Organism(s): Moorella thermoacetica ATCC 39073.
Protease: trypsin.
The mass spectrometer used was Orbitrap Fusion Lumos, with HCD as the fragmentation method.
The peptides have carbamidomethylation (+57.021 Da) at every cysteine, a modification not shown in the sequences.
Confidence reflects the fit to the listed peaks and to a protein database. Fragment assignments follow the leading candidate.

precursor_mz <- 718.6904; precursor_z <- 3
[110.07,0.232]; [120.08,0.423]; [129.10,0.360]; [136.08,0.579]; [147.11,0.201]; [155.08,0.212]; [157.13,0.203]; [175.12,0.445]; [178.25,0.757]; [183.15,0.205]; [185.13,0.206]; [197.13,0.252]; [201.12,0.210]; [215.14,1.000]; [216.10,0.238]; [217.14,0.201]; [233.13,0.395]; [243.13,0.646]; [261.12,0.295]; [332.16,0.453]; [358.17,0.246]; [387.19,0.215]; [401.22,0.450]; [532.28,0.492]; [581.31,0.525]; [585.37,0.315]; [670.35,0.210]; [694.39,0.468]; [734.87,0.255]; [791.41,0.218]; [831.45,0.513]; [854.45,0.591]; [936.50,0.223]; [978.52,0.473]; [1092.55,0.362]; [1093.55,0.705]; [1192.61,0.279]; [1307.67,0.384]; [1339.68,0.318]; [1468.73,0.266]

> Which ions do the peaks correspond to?
a2 = 215.14 | y9 = 1093.55 | b2 = 243.13 | y5 = 581.31 | y7 = 831.45 | y8 = 978.52 | y6 = 694.39 | y1 = 175.12 | Imm-F = 120.08 | y11 = 1339.68 | y10 = 1192.61 | y12 = 1468.73 | y12++ = 734.87 | b3 = 358.17 | internal SQ = 216.10 | Imm-H = 110.07 | y13++ = 791.41 | y11++ = 670.35

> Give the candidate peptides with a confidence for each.
LEDSQIEFVN(+0.98)FHLTTFGR, 98%

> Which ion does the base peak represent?
The peak at m/z 215.14 is a2: the first 2 residues (LE), charge 1+, minus CO.

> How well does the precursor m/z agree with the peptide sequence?
The m/z should be 718.6883 in theory, so the error is +3.0 ppm.